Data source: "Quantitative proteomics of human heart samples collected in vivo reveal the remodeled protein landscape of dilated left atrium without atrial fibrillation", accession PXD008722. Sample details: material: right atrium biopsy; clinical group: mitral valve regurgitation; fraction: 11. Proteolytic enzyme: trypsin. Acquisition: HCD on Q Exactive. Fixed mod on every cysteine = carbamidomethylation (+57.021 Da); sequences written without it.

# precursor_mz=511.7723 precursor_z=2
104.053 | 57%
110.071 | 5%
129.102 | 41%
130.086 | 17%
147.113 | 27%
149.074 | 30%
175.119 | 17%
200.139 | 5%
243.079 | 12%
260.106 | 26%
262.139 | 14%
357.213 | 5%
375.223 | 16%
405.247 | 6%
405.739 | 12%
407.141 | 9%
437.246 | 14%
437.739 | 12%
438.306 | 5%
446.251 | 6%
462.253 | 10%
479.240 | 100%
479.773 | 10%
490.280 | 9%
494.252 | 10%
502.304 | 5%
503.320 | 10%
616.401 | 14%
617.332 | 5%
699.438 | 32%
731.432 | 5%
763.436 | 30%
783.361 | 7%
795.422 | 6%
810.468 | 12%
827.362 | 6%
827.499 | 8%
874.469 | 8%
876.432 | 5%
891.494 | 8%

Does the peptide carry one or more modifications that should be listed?
The answer is yes: oxidation on M3.

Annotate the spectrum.
M immonium (104.053), y1-H2O (129.102), y6-CH4SO (699.438), y6 (763.436), y1 (147.113), b2 (260.106), y1-NH3 (130.086), y3 (375.223), y7-H2O++ (437.246), y5 (616.401), y2 (262.139), y7-NH3++ (437.739), b2-NH3 (243.079), prec-CH4SO++ (479.773), y4 (503.320), b3 (407.141), y7-NH3 (874.469), y7 (891.494), y7-CH4SO (827.499), y7++ (446.251), b7 (876.432), int M[+15.9949]LKL (502.304), y3-H2O (357.213)

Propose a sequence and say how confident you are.
MQM[+15.9949]LKLDK (prob. 99%)